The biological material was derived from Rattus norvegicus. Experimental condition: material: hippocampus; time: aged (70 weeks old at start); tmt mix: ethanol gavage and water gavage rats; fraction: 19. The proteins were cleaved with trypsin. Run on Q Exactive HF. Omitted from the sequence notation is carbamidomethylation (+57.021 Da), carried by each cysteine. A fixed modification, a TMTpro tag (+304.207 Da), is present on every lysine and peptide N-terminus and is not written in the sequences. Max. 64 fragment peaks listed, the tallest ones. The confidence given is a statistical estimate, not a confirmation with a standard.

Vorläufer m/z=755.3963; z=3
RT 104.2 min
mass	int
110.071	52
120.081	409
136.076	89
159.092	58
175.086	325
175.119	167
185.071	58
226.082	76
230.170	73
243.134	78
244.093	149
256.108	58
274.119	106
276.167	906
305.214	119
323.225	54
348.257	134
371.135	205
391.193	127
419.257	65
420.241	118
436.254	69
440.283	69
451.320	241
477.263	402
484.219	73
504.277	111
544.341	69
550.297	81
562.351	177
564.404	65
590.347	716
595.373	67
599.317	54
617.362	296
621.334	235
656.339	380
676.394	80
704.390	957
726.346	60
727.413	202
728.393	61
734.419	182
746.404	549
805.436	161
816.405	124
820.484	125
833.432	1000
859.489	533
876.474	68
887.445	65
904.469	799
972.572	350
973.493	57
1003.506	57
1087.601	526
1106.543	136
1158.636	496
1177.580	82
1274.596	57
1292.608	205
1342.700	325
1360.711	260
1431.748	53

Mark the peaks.
y1 +R	175.12
y2 +T	276.17
y3 +D	391.19
y4 +I	504.28
y5 +L	617.36
y6 +E	746.40
y7 +L	859.49
y8 +L	972.57
y9 +D	1087.60
y10 +A	1158.64
y11 +W[Oxidation]	1360.71
y12 +A	1431.75
b1 +D	420.24
b2 +G	477.26
b3 +L	590.35
b4 +N	704.39
b5 +E	833.43
b6 +A	904.47
b7 +W[Oxidation]	1106.54
b8 +A	1177.58
b9 +D	1292.61
y6-H2O	728.39
y11-H2O	1342.70
b5-NH3	816.41
b6-NH3	887.45
b9-H2O	1274.60
a3	562.35
a4	676.39
a5	805.44
a6	876.47
internal NE-H2O	226.08
internal LE	243.13
internal NE	244.09
internal AW[Oxidation]	274.12
imm(W)	159.09
whole tag	305.21

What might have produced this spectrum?
  DGLNEAW[Oxidation]ADLLELIDTR, 0.90

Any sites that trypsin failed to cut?
Missed cleavages: none.

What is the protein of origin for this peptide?
Spectrin beta chain (Sptbn1, A6JQC5), residues 1781 to 1797.

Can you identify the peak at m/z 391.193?
The peak at m/z 391.193 comes from y3, that is, the last 3 residues (DTR), charge 1+.

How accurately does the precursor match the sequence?
Compared with the calculated m/z (755.3958), the error amounts to +0.6 ppm.